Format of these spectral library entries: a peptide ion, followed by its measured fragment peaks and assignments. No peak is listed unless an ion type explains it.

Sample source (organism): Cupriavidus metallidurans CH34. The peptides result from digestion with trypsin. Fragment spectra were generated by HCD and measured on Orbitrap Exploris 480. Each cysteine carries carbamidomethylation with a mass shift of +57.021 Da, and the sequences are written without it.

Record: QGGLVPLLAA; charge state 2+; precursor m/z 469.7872
665.403	49 (b7)
552.317	24 (b6)
455.258	87 (b5)
438.238	26 (b5-NH3)
356.195	27 (b4)
161.092	100 (y2)
Probability correct: 99%

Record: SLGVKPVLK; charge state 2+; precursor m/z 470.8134
740.508	40 (y7)
456.319	26 (y4)
258.146	12 (b3)
201.123	23 (b2)
173.128	100 (a2)
147.113	45 (y1)
130.086	22 (y1-NH3)
129.102	92 (y1-H2O)
Probability correct: 95%

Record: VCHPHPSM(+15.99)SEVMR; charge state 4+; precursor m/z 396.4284
631.278	29 (b5)
603.284	17 (a5)
532.210	18 (internal CHPH)
516.265	30 (y4-H2O)
408.185	24 (b7++)
405.229	96 (y3)
399.179	32 (b7-H2O++)
316.141	11 (b5++)
306.159	100 (y2)
302.146	12 (y5-H2O++)
298.096	29 (internal CH)
289.134	19 (y2-NH3)
260.106	18 (b2)
235.119	38 (internal HP)
207.124	16 (internal HP-CO)
203.120	17 (y3++)
175.119	78 (y1)
Probability correct: 99%